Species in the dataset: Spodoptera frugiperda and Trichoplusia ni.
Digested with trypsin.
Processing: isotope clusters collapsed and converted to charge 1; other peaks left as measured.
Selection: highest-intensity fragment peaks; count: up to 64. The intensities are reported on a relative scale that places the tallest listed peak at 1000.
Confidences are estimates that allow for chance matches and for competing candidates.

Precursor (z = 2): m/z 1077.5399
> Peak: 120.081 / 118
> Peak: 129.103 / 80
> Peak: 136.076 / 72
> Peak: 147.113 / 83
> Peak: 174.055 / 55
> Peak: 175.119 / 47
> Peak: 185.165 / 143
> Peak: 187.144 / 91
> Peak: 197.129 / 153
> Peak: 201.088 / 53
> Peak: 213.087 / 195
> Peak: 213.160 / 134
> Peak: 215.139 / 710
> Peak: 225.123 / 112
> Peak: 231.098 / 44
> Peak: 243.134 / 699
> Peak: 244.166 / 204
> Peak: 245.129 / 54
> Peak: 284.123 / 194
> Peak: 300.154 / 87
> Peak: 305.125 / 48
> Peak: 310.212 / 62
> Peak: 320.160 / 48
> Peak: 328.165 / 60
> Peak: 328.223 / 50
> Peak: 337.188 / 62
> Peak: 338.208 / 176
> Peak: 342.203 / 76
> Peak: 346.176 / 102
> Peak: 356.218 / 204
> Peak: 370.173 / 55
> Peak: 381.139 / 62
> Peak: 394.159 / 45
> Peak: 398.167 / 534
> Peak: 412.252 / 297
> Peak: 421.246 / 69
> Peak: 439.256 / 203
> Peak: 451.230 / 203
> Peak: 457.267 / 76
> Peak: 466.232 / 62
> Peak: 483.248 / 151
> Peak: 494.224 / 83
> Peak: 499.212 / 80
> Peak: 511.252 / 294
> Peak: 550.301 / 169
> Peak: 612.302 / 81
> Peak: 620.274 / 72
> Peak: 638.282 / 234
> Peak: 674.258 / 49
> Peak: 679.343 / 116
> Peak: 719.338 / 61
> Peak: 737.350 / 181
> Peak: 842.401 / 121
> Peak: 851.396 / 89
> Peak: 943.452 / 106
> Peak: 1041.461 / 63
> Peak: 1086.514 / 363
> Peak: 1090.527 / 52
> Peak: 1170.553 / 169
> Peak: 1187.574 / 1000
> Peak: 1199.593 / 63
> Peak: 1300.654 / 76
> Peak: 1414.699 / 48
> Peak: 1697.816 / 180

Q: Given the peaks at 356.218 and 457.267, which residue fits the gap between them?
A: The two peaks differ by 101.049; this matches threonine (T), residue mass 101.048.

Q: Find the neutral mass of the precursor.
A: Neutral mass: 2153.065 Da; formula: (m/z − 1.00728) × 2.

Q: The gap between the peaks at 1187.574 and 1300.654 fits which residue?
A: The spacing comes out at 113.080. That corresponds to leucine or isoleucine (L/I), residue mass 113.084.

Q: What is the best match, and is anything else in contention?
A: ELLTPDANIPFTYEVNW(+3.99)K (confidence 90%)

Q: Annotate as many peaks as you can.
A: 1187.574: y9 | 215.139: a2 | 243.134: b2 | 398.167: internal-PDAN | 511.252: internal-PDANI | 638.282: internal-PFTYE | 356.218: b3 | 451.230: y3 | 439.256: b4-H2O | 213.087: internal-PD | 284.123: internal-PDA | 737.350: internal-PFTYEV | 1697.816: y14 | 338.208: b3-H2O | 1170.553: y9-NH3 | 550.301: y4 | 842.401: y6 | 120.081: imm. F | 679.343: y5 | 225.123: b2-H2O | 943.452: y7 | 346.176: internal-PFT | 147.113: y1 | 129.103: y1-H2O | 1300.654: y10 | 457.267: b4 | 136.076: imm. Y | 337.188: y2 | 328.165: internal-PFT-H2O | 245.129: internal-PF | 1090.527: y8 | 328.223: a3 | 1414.699: y11 | 305.125: internal-NW(+3.99) | 320.160: y2-NH3 | 394.159: internal-TYE

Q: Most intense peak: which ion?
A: The signal at m/z 1187.574 corresponds to y9, namely the last 9 residues (PFTYEVNWK), charge 1+.

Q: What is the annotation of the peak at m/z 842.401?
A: m/z 842.401, ion y6, the last 6 residues (YEVNWK), charge 1+.

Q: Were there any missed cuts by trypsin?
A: None present.

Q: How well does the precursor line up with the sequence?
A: We calculate m/z 1077.5413, so the error is -1.3 ppm.